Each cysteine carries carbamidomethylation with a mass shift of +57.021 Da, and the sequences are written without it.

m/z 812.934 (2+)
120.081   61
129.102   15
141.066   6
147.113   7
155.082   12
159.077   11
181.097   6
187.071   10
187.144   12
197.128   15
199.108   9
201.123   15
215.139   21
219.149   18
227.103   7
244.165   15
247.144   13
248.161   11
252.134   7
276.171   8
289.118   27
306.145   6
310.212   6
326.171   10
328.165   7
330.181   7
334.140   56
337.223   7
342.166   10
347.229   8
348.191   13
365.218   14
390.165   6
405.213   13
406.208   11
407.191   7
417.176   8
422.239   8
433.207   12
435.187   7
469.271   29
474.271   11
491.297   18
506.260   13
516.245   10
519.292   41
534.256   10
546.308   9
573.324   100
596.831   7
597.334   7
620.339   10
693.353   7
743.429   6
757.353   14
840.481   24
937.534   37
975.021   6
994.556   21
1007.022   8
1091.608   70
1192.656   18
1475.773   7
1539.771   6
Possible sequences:
#1 N[Deamidated]AFVTPGPPGIPEVTK [99%]
Mods: deamidation on N1
Formula: C75H117N17O23
Taxon: Homo sapiens
Observed mass: 1623.853 Da
Stretches of unproven order: N1-A2, G10-I11, P12-E13
Fragment assignments: 147.113 (y1) | 248.161 (y2) | 347.229 (y3) | 573.324 (y5) | 743.429 (y7) | 840.481 (y8) | 937.534 (y9) | 469.271 (y9^2+) | 994.556 (y10) | 1091.608 (y11) | 546.308 (y11^2+) | 1192.656 (y12) | 596.831 (y12^2+) | 187.071 (b2) | 334.140 (b3) | 433.207 (b4) | 534.256 (b5) | 129.102 (y1-H2O) | 516.245 (b5-H2O) | 159.077 (a2) | 306.145 (a3) | 405.213 (a4) | 506.260 (a5) | 155.082 (internal PG) | 181.097 (internal TP-H2O) | 199.108 (internal TP) | 201.123 (internal VT) | 219.149 (internal FV-CO) | 227.103 (internal PE) | 247.144 (internal FV) | 252.134 (internal PGP) | 326.171 (internal PEV) | 330.181 (internal FVT-H2O) | 348.191 (internal FVT) | 365.218 (internal PPGI) | 406.208 (internal PGPPG) | 519.292 (internal PGPPGI) | 120.081 (Imm-F) | 597.334 (y12^2+ iso1)

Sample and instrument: Source species: Homo sapiens. The proteins underwent trypsin digestion. MS/MS fragmentation: HCD.